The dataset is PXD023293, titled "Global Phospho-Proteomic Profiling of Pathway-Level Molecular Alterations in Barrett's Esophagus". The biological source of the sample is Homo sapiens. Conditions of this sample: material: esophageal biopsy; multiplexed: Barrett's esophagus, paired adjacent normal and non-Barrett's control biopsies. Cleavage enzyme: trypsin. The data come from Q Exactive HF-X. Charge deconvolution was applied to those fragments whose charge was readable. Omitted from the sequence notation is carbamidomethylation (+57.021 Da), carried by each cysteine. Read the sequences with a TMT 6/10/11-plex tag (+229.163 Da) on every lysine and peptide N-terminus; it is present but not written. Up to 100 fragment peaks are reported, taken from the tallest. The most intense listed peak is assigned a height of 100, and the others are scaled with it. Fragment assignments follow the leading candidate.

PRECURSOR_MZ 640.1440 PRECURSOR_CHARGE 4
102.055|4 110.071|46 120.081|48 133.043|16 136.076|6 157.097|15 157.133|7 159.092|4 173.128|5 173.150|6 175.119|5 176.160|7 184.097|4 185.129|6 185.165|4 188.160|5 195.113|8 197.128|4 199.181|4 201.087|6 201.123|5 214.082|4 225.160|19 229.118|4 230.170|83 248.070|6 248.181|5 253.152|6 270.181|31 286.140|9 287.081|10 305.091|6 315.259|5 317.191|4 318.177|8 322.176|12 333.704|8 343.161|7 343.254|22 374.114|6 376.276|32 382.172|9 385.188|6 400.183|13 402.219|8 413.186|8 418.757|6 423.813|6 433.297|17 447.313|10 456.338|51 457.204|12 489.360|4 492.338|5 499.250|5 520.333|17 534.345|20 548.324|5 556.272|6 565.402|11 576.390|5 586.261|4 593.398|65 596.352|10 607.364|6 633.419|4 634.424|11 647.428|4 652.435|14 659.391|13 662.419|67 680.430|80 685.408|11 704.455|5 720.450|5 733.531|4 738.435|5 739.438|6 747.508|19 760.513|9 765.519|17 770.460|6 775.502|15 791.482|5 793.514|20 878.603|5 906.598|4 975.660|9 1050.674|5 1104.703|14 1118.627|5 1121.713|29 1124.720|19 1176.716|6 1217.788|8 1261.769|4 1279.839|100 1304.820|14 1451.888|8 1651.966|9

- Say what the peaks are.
  - 102.055: imm E
- 110.071: imm H
- 120.081: imm F
- 230.170: intact tag
- 315.259: a1
- 343.254: b1
- 376.276: y1
- 423.813: y3^2
- 456.338: b2
- 565.402: a3
- 593.398: b3
- 652.435: a4
- 662.419: b4-H2O
- 680.430: b4
- 733.531: y2
- 765.519: a5
- 775.502: b5-H2O
- 793.514: b5
- 878.603: a6
- 906.598: b6
- 975.660: y4
- 1104.703: y5
- 1217.788: y6
- 1304.820: y7
- 1451.888: y8
- 1651.966: y10

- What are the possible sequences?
  - IIHSLIAEFSLEELKK, very strong

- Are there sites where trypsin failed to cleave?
  1 found, after K15.

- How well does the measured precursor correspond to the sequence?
  We calculate m/z 640.1448, so the error is -1.2 ppm.